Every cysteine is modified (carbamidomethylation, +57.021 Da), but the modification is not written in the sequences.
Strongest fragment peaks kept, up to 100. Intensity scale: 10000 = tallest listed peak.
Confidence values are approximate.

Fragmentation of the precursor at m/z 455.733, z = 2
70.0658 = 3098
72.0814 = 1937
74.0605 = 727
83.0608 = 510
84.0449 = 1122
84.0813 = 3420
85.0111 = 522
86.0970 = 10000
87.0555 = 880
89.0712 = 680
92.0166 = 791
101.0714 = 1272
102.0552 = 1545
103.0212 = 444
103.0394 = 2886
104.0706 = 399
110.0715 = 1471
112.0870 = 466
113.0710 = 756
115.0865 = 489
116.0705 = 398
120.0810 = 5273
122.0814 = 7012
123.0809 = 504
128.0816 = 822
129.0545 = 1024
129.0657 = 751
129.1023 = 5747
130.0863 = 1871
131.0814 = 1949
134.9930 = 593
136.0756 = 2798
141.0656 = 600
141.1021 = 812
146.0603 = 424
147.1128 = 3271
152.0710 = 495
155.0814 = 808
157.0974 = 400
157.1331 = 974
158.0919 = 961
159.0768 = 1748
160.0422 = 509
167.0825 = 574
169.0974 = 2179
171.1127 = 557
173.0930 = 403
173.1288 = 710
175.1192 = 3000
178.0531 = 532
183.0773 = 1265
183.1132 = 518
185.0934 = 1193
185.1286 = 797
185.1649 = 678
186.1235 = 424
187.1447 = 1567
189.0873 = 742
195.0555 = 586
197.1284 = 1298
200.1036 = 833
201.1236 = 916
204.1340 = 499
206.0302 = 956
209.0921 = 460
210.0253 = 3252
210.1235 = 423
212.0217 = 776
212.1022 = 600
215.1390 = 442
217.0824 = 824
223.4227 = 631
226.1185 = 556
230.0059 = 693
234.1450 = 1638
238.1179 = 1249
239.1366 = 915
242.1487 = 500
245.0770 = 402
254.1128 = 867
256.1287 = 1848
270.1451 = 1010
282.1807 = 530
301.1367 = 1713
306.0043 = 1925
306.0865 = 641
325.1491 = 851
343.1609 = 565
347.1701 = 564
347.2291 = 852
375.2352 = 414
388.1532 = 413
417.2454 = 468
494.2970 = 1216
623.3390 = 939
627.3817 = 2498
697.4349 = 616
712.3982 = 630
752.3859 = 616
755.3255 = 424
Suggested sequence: ASEEFLSK [85%]
PTMs: none
Elemental formula: C40H63N9O15
Calculated monoisotopic mass: 909.4444 Da
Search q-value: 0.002
Source protein: GMP synthase [glutamine-hydrolyzing] (GUA1, P38625)
Location: 286-293
Neutral mass: 909.451 Da
Residues the ladder does not order: A1-S2
Marked peaks:
m/z 147.1128: y1 +K
m/z 234.1450: y2 +S
m/z 347.2291: y3 +L
m/z 494.2970: y4 +F
m/z 623.3390: y5 +E
m/z 752.3859: y6 +E
m/z 159.0768: b2 +AS
m/z 129.1023: y1-H2O
m/z 130.0863: y1-NH3
m/z 239.1366: y4-NH3++
m/z 141.0656: b2-H2O
m/z 131.0814: a2
m/z 84.0449: immonium E-H2O
m/z 84.0813: immonium K-NH3
m/z 86.0970: immonium L/I
m/z 102.0552: immonium E
m/z 120.0810: immonium F

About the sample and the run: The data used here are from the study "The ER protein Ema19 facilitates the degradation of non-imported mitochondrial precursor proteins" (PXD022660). The study's record names Chlamydomonas reinhardtii and Saccharomyces cerevisiae. Experimental condition: material: cell lysate; medium: full medium with 2% glucose; extract: GFP-Trap co-immunoprecipitation, on-bead tryptic digest. Proteins were proteolysed with trypsin. Analysis was carried out on Q Exactive HF. Fragments with a clear isotope pattern were recalculated as singly charged ions.